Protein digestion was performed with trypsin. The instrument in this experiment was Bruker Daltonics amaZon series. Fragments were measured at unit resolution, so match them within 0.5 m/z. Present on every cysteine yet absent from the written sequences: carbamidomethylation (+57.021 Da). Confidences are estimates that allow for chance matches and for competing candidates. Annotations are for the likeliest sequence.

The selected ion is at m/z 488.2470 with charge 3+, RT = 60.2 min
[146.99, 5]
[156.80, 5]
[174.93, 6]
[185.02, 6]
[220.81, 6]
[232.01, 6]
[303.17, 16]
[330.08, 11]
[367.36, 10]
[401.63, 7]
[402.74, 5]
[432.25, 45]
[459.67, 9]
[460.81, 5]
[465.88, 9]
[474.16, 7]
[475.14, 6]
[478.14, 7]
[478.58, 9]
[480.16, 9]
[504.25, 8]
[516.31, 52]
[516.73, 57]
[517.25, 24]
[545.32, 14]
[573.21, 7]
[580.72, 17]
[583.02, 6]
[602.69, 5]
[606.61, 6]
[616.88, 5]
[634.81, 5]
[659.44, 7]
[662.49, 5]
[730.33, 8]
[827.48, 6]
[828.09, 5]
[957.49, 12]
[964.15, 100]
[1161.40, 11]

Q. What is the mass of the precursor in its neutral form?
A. A neutral mass of 1461.719 Da follows from (m/z − 1.00728) × 3.

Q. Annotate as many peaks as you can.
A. 232.01 is y2+; 303.17 is y3+; 432.25 is y4+; 545.32 is y5+; 659.44 is y6+; 330.08 is y6++; 730.33 is y7+; 367.36 is b6++; 459.67 is b8++; 516.73 is b9++; 580.72 is b10++

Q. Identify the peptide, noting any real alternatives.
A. RYNDLAANIEAGR - very strong, 99%

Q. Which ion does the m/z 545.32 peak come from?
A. It is y5+ at m/z 545.32: the last 5 residues (IEAGR), charge 1+.

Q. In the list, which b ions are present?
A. b6, b8, b9 and b10.

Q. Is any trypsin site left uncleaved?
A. Yes, 1; the enzyme did not cut after R1.